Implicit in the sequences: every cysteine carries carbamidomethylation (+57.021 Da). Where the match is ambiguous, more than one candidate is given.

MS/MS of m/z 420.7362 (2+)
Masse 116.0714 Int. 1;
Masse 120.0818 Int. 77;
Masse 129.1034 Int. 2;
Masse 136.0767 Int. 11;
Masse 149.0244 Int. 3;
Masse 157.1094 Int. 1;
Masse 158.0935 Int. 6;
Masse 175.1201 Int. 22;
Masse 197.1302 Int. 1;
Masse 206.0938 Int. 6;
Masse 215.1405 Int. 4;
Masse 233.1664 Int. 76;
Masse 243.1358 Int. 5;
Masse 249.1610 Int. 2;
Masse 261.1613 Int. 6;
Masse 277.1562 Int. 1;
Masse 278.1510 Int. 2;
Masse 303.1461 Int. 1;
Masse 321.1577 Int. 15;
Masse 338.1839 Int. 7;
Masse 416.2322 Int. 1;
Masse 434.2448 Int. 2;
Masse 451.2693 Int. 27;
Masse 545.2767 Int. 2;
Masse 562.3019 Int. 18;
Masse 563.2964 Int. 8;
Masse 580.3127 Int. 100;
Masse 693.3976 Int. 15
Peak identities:
120.0818	Imm-F
136.0767	Imm-Y
157.1094	y1-H2O
158.0935	y1-NH3
175.1201	y1
215.1405	IE-CO internal
233.1664	a2
243.1358	IE internal
249.1610	LY-CO internal
261.1613	b2
277.1562	LY internal
321.1577	y2-NH3
338.1839	y2
434.2448	y3-NH3
451.2693	y3
562.3019	y4-H2O
580.3127	y4
693.3976	y5
Assignment: FIELYR
Assignment confidence: 55%
Alternatives: FLELYR - 30%; FIEIYR - 15%
Precursor neutral mass: 839.458 Da

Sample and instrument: Species of origin: Homo sapiens. Fragmentation was done with HCD.